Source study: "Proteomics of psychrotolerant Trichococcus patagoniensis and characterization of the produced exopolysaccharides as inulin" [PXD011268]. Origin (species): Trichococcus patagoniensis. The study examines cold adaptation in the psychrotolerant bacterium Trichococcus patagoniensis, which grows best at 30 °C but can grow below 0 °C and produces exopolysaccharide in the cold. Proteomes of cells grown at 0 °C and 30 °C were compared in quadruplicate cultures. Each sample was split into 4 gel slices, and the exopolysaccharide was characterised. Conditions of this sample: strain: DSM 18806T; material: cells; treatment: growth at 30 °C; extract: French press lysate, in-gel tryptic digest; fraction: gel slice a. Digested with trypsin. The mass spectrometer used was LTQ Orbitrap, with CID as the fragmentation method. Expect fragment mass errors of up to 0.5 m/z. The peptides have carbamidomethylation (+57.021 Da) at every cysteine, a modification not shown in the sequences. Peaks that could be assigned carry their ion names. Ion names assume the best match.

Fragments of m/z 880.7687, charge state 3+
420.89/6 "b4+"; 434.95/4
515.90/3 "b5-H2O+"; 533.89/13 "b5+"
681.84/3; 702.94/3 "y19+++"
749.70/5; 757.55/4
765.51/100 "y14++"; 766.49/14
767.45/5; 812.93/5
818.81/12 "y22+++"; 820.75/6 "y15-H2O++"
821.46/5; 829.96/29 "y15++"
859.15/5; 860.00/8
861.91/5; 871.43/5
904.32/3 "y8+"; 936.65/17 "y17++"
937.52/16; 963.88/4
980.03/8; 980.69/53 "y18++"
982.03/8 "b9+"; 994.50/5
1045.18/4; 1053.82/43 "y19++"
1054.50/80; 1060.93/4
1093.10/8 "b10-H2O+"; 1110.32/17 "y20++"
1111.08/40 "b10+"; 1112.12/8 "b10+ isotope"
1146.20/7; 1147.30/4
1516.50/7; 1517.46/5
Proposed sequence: VSYAIFSDVEPNPTTDTVNRGTEK
How sure: 90%
Matched intensity: 63%; Backbone bonds with an ion: 8 of 23; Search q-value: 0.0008; Taxon: Trichococcus patagoniensis; Residues the ladder does not order: V1-S2, Y3-A4, D8-V9, P11-D16, T17-K24